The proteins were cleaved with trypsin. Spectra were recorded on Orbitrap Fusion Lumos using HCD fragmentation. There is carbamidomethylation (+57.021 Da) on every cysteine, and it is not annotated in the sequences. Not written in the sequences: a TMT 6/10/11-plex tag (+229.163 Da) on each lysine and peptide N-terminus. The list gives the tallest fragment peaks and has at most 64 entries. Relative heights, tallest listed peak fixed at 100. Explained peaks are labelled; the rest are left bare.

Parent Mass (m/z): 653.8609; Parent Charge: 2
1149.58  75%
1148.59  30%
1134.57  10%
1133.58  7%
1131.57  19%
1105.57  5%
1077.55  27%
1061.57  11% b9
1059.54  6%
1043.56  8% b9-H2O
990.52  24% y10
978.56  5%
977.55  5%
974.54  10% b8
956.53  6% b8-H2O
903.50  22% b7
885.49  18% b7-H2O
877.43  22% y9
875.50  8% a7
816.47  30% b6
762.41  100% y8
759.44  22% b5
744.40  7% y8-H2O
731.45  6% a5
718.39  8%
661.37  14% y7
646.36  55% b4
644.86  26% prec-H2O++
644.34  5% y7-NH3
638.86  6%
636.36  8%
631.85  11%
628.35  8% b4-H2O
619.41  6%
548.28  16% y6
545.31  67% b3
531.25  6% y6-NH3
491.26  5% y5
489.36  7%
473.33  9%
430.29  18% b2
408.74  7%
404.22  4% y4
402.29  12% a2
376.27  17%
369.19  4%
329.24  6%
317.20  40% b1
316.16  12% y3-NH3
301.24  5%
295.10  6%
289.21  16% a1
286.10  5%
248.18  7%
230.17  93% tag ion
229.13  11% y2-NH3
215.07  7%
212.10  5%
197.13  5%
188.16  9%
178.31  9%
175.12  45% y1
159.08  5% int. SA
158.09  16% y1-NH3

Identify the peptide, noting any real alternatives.
SIDTLGSASAR
Probability: 99%

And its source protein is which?
Acyl-CoA dehydrogenase family member 11 (Acad11, Q80XL6), residues 693 to 703.

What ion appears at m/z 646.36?
m/z 646.36: b4, the first 4 residues (SIDT), charge 1+.